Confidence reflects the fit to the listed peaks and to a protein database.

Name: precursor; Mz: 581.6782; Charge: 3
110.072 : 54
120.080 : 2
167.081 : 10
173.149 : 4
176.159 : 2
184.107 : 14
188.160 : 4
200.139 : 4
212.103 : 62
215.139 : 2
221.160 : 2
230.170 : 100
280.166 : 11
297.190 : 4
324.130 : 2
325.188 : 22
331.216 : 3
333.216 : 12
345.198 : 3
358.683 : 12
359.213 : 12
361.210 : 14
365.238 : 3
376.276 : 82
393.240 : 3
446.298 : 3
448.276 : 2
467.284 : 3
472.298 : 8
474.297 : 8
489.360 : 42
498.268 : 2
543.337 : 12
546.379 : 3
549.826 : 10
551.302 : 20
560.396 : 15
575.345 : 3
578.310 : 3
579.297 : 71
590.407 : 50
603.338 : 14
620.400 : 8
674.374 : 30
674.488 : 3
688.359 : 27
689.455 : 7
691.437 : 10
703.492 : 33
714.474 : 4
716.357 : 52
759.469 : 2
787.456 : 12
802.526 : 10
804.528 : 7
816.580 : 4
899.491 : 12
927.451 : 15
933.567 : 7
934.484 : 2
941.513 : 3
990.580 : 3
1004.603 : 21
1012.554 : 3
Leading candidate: (tmt)-YGQ(deam)HPNIITLK(tmt)
Est. probability: 98%
Formula: C75[13C]8H133N17[15N]2O21 | Intensity explained: 67% | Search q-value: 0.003
Peaks accounted for: 376.276 [y1 +K(tmt)]; 489.360 [y2 +L]; 590.407 [y3 +T]; 703.492 [y4 +I]; 816.580 [y5 +I]; 579.297 [b3 +(tmt)-YGQ(deam)]; 716.357 [b4 +H]; 358.683 [b4++]; 927.451 [b6 +PN]; 365.238 [a1]; 551.302 [a3]; 688.359 [a4]; 184.107 [internal PN-CO]; 212.103 [internal PN]; 215.139 [internal IT]; 324.130 [internal GQ(deam)H]; 325.188 [internal PNI]; 110.072 [imm(H)]; 230.170 [cleaved tag]

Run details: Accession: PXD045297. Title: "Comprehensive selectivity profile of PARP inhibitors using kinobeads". Material from Homo sapiens was analysed. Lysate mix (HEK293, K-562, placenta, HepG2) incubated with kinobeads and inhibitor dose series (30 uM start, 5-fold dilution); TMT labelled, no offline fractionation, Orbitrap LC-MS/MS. Experimental condition: material: lysate mix of HEK293, K-562, HepG2 cells and placenta; method: kinobeads pull-down, TMT labelled. For digestion, trypsin was used.